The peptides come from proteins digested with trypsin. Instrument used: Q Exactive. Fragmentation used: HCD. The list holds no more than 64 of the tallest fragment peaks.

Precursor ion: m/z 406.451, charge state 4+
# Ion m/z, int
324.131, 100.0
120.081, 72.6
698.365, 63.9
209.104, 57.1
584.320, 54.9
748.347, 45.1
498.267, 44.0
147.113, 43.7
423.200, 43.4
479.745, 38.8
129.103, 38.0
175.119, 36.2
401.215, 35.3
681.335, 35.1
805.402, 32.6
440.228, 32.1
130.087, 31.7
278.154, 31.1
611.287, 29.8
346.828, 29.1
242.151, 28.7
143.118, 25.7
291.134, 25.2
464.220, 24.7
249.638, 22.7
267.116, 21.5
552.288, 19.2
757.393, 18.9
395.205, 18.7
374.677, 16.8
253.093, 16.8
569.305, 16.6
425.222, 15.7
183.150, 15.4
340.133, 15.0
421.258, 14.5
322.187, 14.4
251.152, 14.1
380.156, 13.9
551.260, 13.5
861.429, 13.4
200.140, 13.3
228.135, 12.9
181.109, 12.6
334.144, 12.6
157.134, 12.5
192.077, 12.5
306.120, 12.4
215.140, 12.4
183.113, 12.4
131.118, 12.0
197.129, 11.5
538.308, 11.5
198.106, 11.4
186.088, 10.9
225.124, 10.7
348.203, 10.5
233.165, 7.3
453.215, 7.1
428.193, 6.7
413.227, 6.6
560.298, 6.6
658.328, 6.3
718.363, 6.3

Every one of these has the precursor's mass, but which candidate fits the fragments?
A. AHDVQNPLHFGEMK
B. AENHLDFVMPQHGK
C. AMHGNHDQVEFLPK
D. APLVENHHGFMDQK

Pick A, AHDVQNPLHFGEMK. The b and y ion matches total 12 for A, 1 for B, 1 for C and 1 for D.

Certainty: very high, 99%
What each peak is:
m/z 120.081: imm(F)
m/z 129.103: y1-H2O
m/z 130.087: y1-NH3
m/z 147.113: y1
m/z 181.109: a2
m/z 209.104: b2
m/z 278.154: y2
m/z 306.120: b3-H2O
m/z 324.131: b3
m/z 348.203: internal PLH
m/z 374.677: y6²⁺
m/z 395.205: a4
m/z 423.200: b4
m/z 464.220: y4
m/z 479.745: y8²⁺
m/z 551.260: b5
m/z 611.287: y5
m/z 681.335: internal PLHFGE
m/z 748.347: y6
m/z 861.429: y7